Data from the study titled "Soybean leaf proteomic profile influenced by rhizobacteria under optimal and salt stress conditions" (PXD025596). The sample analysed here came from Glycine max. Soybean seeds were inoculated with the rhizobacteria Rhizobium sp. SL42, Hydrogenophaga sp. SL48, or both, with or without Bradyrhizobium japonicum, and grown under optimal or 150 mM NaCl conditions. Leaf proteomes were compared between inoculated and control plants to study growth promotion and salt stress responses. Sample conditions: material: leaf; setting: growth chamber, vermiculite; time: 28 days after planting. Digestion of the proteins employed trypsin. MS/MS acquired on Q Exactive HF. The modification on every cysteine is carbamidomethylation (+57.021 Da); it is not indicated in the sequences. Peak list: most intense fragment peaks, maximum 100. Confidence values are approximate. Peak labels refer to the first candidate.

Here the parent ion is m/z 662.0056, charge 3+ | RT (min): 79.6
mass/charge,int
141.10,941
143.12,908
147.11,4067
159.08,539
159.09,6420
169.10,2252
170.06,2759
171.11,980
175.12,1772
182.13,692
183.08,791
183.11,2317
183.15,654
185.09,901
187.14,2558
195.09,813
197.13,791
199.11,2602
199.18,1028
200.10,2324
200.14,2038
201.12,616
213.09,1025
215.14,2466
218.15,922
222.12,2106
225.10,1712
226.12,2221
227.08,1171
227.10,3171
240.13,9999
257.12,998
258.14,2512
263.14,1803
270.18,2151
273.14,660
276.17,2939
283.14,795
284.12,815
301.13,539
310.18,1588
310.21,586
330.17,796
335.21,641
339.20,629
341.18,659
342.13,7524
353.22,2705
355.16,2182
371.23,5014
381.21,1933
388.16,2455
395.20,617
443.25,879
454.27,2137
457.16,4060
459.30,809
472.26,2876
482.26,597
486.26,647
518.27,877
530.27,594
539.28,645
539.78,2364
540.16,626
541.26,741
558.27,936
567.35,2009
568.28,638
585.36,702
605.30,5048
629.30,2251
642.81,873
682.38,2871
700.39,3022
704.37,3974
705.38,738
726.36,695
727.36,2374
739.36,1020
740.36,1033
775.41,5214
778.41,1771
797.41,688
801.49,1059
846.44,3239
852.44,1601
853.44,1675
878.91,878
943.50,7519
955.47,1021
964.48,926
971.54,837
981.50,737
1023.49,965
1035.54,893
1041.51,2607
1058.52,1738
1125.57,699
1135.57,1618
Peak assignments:
y1 +K 147.11
y2 +A 218.15
y3 +Y 381.21
y4 +H 518.27
y5 +S 605.30
y6 +V 704.37
y7 +A 775.41
y8 +A 846.44
y9 +P 943.50
y9 2+ 472.26
y10 +D 1058.52
y12 2+ +PE 642.81
b2 +EK 258.14
b3 +I 371.23
b5 +TI 585.36
b6 +D 700.39
b9 +PED 1041.51
y2-H2O 200.14
y2-NH3 201.12
b2-H2O 240.13
b3-H2O 353.22
b4-H2O 454.27
b5-H2O 567.35
b6-H2O 682.38
b9-H2O 1023.49
int(DPA) 284.12
int(TID) 330.17
int(PAAV) 339.20
int(DPE) 342.13
int(DPAA) 355.16
int(SHY) 388.16
int(AVSH) 395.20
int(ITID) 443.25
int(DPED) 457.16
Potential peptides: {"EKITIDPEDPAAVSHYAK": "99%"}
Modified residues: none; Chemical formula: C88H138N22O30; Monoisotopic mass: 1982.9949 Da; Precursor mass error: +0.0 ppm; Explained intensity: 51%; Bonds covered: 14 of 17; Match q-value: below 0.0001; Measured neutral mass: 1982.995 Da